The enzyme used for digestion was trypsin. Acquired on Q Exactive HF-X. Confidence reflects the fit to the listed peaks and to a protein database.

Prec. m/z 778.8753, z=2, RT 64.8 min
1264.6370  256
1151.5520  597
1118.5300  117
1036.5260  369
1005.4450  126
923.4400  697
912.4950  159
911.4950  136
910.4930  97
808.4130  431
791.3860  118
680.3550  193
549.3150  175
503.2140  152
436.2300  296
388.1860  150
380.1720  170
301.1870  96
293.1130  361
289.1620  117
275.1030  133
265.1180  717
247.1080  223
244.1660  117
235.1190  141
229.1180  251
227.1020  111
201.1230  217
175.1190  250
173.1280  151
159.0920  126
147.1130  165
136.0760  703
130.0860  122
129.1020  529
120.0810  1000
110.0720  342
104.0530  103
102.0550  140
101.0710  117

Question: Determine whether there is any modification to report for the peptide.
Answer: No modification to report.

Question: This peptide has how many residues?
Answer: 12 residues long.

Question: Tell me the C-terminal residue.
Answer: Residue: arginine (R).

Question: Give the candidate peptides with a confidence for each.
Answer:
1. EYLDIDQMIFNR (prob. 99%)

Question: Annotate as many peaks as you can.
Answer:
175.12  y1
289.16  y2
436.23  y3
549.32  y4
680.36  y5
808.41  y6
923.44  y7
1036.53  y8
1151.55  y9
1264.64  y10
293.11  b2
791.39  y6-NH3
275.10  b2-H2O
388.19  b3-H2O
503.21  b4-H2O
102.06  a1
265.12  a2
201.12  int. LD-CO
229.12  int. LD
101.07  immonium Q
104.05  immonium M
120.08  immonium F
136.08  immonium Y

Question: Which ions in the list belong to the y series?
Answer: y1, y2, y3, y4, y5, y6, y7, y8, y9 and y10.

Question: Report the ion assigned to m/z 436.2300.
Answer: m/z 436.2300 is labelled y3, which refers to the last 3 residues (FNR), charge 1+.

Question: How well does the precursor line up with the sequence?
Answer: With a calculated m/z of 778.8743, the error comes to +1.3 ppm.

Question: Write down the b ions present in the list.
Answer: b2.